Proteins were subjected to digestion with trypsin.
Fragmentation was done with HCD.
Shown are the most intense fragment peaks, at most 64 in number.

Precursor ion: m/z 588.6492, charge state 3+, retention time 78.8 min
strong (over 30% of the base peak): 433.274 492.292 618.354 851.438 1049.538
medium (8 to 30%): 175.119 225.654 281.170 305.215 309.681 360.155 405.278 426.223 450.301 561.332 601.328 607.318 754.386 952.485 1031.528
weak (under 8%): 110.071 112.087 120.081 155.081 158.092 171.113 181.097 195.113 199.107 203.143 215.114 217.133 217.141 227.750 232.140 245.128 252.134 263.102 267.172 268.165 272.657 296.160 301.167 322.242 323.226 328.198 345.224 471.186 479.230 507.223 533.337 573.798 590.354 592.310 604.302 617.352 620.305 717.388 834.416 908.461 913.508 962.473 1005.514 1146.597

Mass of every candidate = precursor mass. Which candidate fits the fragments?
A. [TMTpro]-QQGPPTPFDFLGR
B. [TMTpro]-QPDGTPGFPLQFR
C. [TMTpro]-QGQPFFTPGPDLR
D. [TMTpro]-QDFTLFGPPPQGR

A, [TMTpro]-QQGPPTPFDFLGR.

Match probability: 0.99
Assigned peaks: 112.087 = R-NH3 immonium, 120.081 = F immonium, 155.081 = internal GP, 158.092 = y_1-NH3, 171.113 = internal LG, 175.119 = y_1, 181.097 = internal PT-H2O, 195.113 = internal PP, 199.107 = internal PT, 215.114 = y_2-NH3, 217.133 = internal PF-CO, 232.140 = y_2, 245.128 = internal PF, 252.134 = internal GPP, 263.102 = internal FD, 296.160 = internal PPT, 305.215 = intact tag, 328.198 = y_3-NH3, 345.224 = y_3, 360.155 = internal PFD, 405.278 = a_1, 426.223 = y_7²⁺, 433.274 = b_1, 492.292 = y_4, 507.223 = internal PFDF, 533.337 = a_2, 561.332 = b_2, 573.798 = y_10²⁺, 590.354 = a_3, 601.328 = b_3-NH3, 607.318 = y_5, 618.354 = b_3, 620.305 = internal PFDFL, 754.386 = y_6, 834.416 = y_7-NH3, 851.438 = y_7, 913.508 = b_6, 952.485 = y_8, 1031.528 = y_9-H2O, 1049.538 = y_9, 1146.597 = y_10